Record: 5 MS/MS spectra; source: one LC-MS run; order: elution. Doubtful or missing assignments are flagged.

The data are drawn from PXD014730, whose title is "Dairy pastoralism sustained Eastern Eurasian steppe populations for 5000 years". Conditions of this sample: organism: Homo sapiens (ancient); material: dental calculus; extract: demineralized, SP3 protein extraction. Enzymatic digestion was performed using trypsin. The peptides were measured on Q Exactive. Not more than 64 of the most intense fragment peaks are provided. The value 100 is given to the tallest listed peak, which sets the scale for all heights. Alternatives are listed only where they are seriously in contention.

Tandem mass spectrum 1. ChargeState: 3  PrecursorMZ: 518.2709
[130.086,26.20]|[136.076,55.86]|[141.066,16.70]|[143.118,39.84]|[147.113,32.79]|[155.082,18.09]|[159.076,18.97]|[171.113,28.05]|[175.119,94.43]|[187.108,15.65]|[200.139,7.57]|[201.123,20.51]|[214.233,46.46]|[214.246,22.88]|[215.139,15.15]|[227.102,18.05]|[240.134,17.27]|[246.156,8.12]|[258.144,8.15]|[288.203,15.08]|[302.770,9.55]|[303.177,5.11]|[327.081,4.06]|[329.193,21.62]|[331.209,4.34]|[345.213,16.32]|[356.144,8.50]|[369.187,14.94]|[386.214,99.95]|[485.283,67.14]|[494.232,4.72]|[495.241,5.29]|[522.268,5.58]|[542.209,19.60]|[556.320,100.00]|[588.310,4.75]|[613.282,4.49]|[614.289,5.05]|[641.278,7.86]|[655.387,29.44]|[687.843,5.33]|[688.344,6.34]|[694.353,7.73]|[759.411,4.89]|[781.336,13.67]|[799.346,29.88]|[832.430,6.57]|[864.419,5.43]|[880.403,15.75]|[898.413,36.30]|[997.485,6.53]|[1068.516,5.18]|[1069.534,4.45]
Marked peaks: int(VA-CO) 143.12, int(GP) 155.08, int(VA) 171.11, y1 175.12, int(PQ(deam)) 227.10, b2-H2O 240.13, b2 258.14, y3 329.19, int(PQ(deam)E) 356.14, y4-NH3 369.19, y4 386.21, y5 485.28, int(PQ(deam)EGE) 542.21, y6 556.32, b5 613.28, int(PQ(deam)EGEV) 641.28, y7 655.39, b7-H2O 781.34, b7 799.35, b8-H2O 880.40, b8 898.41, b9 997.49, b10 1068.52
Rank 1: EKPQ(deam)EGEVVAVGPGR (0.95)
PTMs: deamidation on Q4 | Elemental formula: C66H109N19O24 | Precursor error: +1.0 ppm | Cleavages seen: 9 of 14 | Order not fixed by the main ion series: E1-K2, P3-E5, G6-E7, P13-G14

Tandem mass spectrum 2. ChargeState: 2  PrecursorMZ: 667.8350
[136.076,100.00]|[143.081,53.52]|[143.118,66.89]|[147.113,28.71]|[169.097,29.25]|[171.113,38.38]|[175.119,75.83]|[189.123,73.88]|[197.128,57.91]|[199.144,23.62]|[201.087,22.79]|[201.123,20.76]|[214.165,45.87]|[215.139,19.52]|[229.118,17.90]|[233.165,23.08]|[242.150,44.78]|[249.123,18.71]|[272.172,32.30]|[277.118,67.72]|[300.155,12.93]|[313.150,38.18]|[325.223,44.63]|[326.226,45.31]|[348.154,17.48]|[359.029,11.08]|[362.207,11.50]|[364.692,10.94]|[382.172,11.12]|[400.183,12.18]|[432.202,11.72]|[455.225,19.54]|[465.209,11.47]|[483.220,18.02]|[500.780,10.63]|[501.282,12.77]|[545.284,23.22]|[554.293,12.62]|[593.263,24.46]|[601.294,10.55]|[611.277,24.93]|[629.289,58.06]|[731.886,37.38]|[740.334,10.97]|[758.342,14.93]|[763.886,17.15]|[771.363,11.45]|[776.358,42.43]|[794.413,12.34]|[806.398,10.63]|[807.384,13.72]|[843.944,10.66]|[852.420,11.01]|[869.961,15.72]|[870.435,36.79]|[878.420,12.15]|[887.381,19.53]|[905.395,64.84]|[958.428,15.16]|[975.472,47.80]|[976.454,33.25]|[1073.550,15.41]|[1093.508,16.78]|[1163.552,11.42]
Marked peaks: b2 143.08, y2-H2O 171.11, y2 189.12, b3 242.15, y3-H2O 300.16, b7 554.29, b11 870.44, y12 1093.51
Rank 1: AAVPSGASTGAFEAV (0.90)
PTMs: none | Elemental formula: C58H91N15O21 | Precursor error: +3.0 ppm | Cleavages seen: 5 of 14 | Order not fixed by the main ion series: P4-A7, S8-A11, F12-E13, A14-V15

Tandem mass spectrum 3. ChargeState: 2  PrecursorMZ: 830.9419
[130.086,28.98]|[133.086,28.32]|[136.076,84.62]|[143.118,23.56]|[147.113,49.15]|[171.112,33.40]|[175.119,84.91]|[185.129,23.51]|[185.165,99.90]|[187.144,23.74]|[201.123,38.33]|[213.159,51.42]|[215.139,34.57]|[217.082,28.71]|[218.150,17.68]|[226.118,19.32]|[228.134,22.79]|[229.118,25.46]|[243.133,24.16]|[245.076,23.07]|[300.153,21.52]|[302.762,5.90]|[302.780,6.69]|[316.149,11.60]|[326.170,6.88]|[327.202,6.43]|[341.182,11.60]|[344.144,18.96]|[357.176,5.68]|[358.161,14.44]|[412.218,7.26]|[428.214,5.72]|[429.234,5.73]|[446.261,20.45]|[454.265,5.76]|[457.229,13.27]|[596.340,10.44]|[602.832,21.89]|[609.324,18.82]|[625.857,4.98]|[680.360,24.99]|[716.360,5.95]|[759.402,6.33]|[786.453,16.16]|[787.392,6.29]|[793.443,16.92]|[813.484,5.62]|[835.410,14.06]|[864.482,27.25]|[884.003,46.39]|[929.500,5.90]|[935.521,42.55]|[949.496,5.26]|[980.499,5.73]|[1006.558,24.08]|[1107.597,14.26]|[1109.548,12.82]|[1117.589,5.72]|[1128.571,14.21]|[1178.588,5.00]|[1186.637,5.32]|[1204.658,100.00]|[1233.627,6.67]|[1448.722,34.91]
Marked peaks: y1-NH3 130.09, imm. Y 136.08, int(GL-CO) 143.12, y1 147.11, int(GL) 171.11, int(AL) 185.13, a2 185.17, b2 213.16, int(LE-CO) 215.14, int(N(deam)E-CO) 217.08, int(LE) 243.13, int(N(deam)E) 245.08, int(GLE) 300.15, int(AAAL) 327.20, int(PTAA) 341.18, int(VN(deam)E) 344.14, int(PTAAA) 412.22, y4-NH3 429.23, y4 446.26, b4 457.23, y12^2+ 602.83, y5 609.32, y6 680.36, y14-NH3^2+ 716.36, y7 793.44, y8 864.48, y9 935.52, y10 1006.56, y11 1107.60, y12-H2O 1186.64, y12 1204.66, y14 1448.72
Rank 1: IVN(deam)EPTAAALAYGLEK (0.70)

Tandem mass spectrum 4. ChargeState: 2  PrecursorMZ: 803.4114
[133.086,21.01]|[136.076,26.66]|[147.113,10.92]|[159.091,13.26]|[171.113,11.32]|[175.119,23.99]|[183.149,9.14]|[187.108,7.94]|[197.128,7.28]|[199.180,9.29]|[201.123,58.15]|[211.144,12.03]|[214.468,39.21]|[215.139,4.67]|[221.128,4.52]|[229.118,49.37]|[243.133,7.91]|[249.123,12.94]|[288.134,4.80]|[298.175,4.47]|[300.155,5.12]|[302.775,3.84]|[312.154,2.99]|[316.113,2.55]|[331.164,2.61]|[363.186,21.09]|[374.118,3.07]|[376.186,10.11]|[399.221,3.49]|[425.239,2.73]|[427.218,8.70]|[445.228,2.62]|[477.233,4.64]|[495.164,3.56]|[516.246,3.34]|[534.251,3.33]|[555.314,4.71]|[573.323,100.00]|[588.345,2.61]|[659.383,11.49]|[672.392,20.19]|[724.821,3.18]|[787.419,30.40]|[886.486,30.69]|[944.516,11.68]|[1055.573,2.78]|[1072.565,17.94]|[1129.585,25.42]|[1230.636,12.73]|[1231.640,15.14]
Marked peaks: y1 147.11, imm. W 159.09, int(PL-CO) 183.15, int(VP) 197.13, a2 201.12, int(PL) 211.14, int(FT-CO) 221.13, b2 229.12, int(FT) 249.12, int(PLS) 298.18, int(DVP) 312.15, y3 363.19, b3 376.19, int(DVPL) 425.24, int(PLSE) 427.22, b4 477.23, b5-H2O 516.25, b5 534.25, y5-H2O 555.31, y5 573.32, y6 672.39, y7 787.42, y8 886.49, y9 1072.57, y10 1129.59, y11 1230.64, y11 isotope 1231.64
Rank 1: N(deam)LFTGWVDVPLSEK (0.98)
PTMs: deamidation on N1 | Elemental formula: C75H112N16O23 | Precursor error: -0.2 ppm | Cleavages seen: 10 of 13 | Order not fixed by the main ion series: N1-L2, P10-L11, S12-E13

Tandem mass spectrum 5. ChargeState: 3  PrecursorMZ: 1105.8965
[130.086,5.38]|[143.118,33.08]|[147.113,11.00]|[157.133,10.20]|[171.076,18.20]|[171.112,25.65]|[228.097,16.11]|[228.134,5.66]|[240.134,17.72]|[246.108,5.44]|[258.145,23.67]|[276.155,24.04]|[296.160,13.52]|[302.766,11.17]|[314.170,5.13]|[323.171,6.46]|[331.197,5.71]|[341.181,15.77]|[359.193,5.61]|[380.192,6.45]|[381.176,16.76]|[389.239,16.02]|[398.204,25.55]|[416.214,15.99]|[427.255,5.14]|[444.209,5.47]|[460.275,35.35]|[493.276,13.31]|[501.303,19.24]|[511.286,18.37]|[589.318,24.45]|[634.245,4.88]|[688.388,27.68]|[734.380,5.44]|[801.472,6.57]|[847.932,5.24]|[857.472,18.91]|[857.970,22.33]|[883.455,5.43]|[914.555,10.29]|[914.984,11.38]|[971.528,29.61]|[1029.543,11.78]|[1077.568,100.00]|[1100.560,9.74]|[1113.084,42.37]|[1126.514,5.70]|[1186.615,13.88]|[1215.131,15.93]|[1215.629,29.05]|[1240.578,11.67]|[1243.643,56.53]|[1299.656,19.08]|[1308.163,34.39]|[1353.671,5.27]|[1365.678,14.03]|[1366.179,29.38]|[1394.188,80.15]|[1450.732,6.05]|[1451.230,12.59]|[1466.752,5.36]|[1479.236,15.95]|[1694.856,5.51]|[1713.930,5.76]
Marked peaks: y1-NH3 130.09, a2 143.12, y1 147.11, b2 171.11, int(STG-H2O) 228.10, int(GLG) 228.13, b3-H2O 240.13, int(STG) 246.11, b3 258.15, y2 276.16, int(EAL-H2O) 296.16, int(EAL) 314.17, a4 331.20, b4-H2O 341.18, b4 359.19, y3 389.24, b5-H2O 398.20, b5 416.21, int(ALEL) 427.26, y4 460.28, b6-H2O 511.29, y5 589.32, y6 688.39, y7 801.47, y15^2+ 857.47, y15^2+ isotope 857.97, y8 914.56, y16^2+ 914.98, y17^2+ 971.53, y19^2+ 1077.57, y20^2+ 1113.08, y21^2+ 1186.62, y22^2+ 1215.13, y22^2+ isotope 1215.63, y23^2+ 1243.64, y24-NH3^2+ 1299.66, y24^2+ 1308.16, y25^2+ 1365.68, y25^2+ isotope 1366.18, y26^2+ 1394.19, y27^2+ 1450.73, y27^2+ isotope 1451.23, y28^2+ 1479.24, y15 1713.93
Rank 1: GLSTGLGDEGGFAPN(deam)LDSNREALELIVEAIEK (0.98)
PTMs: deamidation on N15 | Elemental formula: C143H231N37O53 | Precursor error: +4.8 ppm | Cleavages seen: 23 of 31 | Order not fixed by the main ion series: G1-L2, P14-N15, S18-E24